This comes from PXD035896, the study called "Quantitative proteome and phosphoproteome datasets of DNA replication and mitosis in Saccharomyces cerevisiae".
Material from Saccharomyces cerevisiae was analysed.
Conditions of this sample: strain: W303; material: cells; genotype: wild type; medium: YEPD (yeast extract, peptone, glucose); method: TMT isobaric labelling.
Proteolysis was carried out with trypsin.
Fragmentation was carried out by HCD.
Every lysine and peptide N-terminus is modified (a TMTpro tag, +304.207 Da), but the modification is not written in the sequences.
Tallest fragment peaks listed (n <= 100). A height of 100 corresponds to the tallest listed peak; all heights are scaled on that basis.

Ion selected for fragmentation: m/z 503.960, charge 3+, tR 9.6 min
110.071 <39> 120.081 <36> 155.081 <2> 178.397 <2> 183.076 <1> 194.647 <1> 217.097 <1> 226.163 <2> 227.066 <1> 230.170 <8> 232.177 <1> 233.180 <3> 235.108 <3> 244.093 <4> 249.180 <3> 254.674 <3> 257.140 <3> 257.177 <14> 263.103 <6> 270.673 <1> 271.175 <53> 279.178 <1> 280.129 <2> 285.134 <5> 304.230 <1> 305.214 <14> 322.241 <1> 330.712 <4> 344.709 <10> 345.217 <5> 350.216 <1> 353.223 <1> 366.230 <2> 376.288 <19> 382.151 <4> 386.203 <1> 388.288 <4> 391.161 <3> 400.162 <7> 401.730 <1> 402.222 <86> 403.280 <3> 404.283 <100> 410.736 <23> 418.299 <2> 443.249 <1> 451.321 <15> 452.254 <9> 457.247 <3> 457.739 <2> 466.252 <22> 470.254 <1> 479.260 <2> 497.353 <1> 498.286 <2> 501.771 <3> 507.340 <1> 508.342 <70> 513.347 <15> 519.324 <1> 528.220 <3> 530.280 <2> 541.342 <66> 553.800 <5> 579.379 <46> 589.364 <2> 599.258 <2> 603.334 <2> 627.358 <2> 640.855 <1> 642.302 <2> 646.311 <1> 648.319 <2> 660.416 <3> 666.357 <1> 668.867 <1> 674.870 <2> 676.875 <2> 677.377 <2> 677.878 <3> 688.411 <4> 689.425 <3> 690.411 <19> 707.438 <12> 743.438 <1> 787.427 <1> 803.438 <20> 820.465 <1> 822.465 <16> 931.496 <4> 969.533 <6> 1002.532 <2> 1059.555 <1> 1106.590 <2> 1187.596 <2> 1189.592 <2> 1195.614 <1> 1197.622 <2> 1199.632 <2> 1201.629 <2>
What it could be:
#1 VHFDQAGK, 99%
Modifications: only the fixed ones; Formula: C56[13C]14H110N14[15N]4O18; Calculated mass: 1508.8597 Da; Intensity explained: 83%; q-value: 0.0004
Fragment assignments:
* 110.071 = imm H
* 120.081 = imm F
* 226.163 = y1++
* 235.108 = internal FD-CO
* 244.093 = internal DQ
* 254.674 = y2++
* 257.140 = internal HF-CO
* 263.103 = internal FD
* 271.175 = b2++
* 285.134 = internal HF
* 305.214 = cleaved tag
* 344.709 = b3++
* 376.288 = a1
* 391.161 = internal FDQ
* 400.162 = internal HFD
* 402.222 = b4++
* 404.283 = b1
* 451.321 = y1
* 457.247 = b5-H2O++
* 457.739 = b5-NH3++
* 466.252 = b5++
* 498.286 = prec-NH3+++
* 501.771 = b6++
* 508.342 = y2
* 513.347 = a2
* 528.220 = internal HFDQ
* 530.280 = b7++
* 541.342 = b2
* 553.800 = y7++
* 579.379 = y3
* 660.416 = a3
* 688.411 = b3
* 689.425 = y4-H2O
* 690.411 = y4-NH3
* 707.438 = y4
* 803.438 = b4
* 822.465 = y5
* 931.496 = b5
* 969.533 = y6
* 1002.532 = b6
* 1059.555 = b7
* 1106.590 = y7